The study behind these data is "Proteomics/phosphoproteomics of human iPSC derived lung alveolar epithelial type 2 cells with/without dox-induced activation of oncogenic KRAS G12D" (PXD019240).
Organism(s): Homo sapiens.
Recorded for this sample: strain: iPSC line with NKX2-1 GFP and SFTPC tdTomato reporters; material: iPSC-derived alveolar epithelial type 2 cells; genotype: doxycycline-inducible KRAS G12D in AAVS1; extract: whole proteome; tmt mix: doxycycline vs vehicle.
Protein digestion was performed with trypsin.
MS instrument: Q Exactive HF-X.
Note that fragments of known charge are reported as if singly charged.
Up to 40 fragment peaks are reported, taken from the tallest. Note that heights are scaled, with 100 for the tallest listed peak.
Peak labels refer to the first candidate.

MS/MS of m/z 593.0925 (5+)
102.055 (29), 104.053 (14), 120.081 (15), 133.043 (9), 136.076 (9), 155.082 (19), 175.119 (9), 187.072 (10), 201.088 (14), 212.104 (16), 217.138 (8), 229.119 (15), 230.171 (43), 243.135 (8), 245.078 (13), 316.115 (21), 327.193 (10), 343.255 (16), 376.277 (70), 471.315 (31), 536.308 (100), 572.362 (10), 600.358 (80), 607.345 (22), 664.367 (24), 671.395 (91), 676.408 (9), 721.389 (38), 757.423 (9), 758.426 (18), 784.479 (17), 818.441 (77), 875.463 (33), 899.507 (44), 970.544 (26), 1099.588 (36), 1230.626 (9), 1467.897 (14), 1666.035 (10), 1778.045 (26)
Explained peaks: y1+ at 376.277; y2+ at 536.308; y3+ at 607.345; y4+ at 664.367; y5+ at 721.389; y6+ at 818.441; y7+ at 875.463; b1+ at 343.255; b2+ at 471.315; b3+ at 600.358; b4+ at 671.395; b5+ at 784.479; b6+ at 899.507; b7+ at 970.544; b8+ at 1099.588; b9+ at 1230.626; a3+ at 572.362; internal GP at 155.082; internal DA at 187.072; internal EA at 201.088; internal GPG at 212.104; internal LD at 229.119; internal LE at 243.135; internal ED at 245.078; internal DAE at 316.115; immonium E at 102.055; immonium M at 104.053; immonium C(cam) at 133.043; cleaved tag at 230.171
Top candidate: [TMT6plex]-LQEALDAEMLEDEAGGGGAGPGGAC[Carbamidomethyl]K[TMT6plex]
Assignment confidence: near certain, 99%
Formula: C117[13C]8H203N31[15N]2O45S2
Share of listed intensity explained: 87%
Backbone bonds with an ion: 16 of 25
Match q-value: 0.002
Neutral mass: 2960.426 Da